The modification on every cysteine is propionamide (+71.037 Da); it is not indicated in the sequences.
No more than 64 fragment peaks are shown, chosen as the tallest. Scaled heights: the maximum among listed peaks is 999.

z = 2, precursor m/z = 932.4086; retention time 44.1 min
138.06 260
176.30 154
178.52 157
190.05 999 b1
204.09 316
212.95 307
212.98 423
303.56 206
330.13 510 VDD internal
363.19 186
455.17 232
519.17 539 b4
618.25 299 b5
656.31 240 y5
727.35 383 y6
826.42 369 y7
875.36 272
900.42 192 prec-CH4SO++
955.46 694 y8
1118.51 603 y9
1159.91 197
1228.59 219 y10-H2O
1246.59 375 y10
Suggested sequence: (ac)-M(ox)VDDVQYEVASQHER
Estimated probability: 99%
Alternatives: n/a
Intensity explained: 67%
Backbone bonds with an ion: 8 of 14
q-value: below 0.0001
Protein match: Solute carrier family 7 member 7 (SLC7A7, A0A3Q1LXY7)
Taxon: Bos taurus
Order not shown by the fragments: V2-D4, S11-R15

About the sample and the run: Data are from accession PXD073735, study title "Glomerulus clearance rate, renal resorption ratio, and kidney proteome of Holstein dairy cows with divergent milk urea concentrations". Sample species: Bos taurus. Experimental condition: strain: German Holstein; material: kidney cortex and medulla; medium: total mixed ration, 15% crude protein. Proteolysis was carried out with trypsin. The spectra were recorded on Q Exactive HF.